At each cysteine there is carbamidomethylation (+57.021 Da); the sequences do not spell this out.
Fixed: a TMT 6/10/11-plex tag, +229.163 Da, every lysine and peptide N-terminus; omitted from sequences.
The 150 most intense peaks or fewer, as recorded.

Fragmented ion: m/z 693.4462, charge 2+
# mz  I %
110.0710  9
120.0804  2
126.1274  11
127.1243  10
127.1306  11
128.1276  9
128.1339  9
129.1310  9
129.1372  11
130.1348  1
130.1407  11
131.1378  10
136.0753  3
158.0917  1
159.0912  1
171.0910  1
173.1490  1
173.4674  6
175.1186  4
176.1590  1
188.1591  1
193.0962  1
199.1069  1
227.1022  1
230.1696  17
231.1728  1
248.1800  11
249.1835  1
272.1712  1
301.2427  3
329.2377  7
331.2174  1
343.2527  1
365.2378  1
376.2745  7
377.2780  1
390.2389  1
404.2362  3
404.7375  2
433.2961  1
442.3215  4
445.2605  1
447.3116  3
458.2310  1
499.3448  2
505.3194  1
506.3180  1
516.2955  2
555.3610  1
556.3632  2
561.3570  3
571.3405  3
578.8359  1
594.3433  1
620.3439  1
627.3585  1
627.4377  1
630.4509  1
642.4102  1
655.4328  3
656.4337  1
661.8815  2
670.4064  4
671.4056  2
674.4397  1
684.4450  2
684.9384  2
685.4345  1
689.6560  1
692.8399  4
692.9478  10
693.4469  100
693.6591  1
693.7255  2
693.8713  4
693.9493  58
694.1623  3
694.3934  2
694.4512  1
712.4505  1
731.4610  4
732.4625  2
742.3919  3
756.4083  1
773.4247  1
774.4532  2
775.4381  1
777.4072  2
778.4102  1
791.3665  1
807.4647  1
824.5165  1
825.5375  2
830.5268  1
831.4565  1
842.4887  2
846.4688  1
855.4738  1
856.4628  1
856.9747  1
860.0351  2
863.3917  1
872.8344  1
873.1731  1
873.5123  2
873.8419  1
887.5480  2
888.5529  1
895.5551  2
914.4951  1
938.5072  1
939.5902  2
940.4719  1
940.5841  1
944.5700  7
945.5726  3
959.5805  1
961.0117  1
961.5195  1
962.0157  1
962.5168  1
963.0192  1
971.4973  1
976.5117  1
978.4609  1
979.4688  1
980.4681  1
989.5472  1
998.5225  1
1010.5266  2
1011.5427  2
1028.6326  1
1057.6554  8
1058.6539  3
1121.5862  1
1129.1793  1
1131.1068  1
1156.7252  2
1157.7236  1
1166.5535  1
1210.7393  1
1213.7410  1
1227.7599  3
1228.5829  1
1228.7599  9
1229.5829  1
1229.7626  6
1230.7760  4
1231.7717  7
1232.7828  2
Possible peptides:
1. VLGGVGLNAK, probability 0.99
Monoisotopic mass: 1384.8808 Da | Precursor error: -2.1 ppm | Matched intensity: 53% | Cleavages seen: 9 of 9 | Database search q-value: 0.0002 | Protein: Complex subunit mu-like protein (CTHT_0045100, G0S9A2) | Organism: Chaetomium thermophilum | Observed mass: 1384.878 Da | Order not shown by the fragments: none
Peak annotations:
126.13: tag reporter
127.12: tag reporter
127.13: tag reporter
128.13: tag reporter
128.13: tag reporter
129.13: tag reporter
129.14: tag reporter
130.13: tag reporter
130.14: tag reporter
131.14: tag reporter
230.17: tag ion
231.17: tag ion 13C
301.24: a1
329.24: b1
376.27: y1
377.28: y1 13C
442.32: b2
447.31: y2
499.34: b3
556.36: b4
561.36: y3
627.44: a5
655.43: b5
656.43: b5 13C
674.44: y4
684.45: p-H2O^2
684.94: p-NH3^2
685.43: p-NH3^2 13C
693.45: p^2
712.45: b6
731.46: y5
732.46: y5 13C
825.54: b7
830.53: y6
887.55: y7
888.55: y7 13C
944.57: y8
945.57: y8 13C
1057.66: y9
1058.65: y9 13C

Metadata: In terms of species, the sample is from Thermochaetoides thermophila. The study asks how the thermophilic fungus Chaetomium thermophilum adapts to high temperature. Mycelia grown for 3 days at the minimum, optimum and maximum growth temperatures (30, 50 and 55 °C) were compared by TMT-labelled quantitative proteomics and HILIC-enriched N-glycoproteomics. Sample conditions: strain: CGMCC 3.17990; material: mycelium; medium: CCM medium; time: 3 days growth; temperature: 30, 50 and 55 °C mixed in one TMT set; fraction: 9. Proteolysis: trypsin. Which instrument and fragmentation? Q Exactive Plus and HCD.